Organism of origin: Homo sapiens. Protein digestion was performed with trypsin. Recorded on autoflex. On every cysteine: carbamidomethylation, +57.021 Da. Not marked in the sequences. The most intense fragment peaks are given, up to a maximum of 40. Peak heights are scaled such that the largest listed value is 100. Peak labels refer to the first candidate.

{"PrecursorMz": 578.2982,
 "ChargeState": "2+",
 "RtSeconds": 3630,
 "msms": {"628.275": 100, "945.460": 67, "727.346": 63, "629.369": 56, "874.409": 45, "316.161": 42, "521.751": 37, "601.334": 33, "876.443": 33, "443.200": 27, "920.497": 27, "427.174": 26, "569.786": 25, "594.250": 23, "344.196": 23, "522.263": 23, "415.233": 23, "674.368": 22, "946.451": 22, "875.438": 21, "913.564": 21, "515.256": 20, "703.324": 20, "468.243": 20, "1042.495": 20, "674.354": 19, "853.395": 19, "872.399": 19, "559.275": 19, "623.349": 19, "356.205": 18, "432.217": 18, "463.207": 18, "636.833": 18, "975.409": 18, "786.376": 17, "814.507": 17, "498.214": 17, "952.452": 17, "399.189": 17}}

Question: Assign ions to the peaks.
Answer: int. PAF = 316.161; int. FVGQ = 432.217; y3 = 443.200; y9++ = 521.751; parent-NH3++ = 569.786; y5 = 628.275; y6 = 727.346; y7 = 874.409; y9 = 1042.495

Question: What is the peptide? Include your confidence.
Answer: LPAFVGQWTH [confident]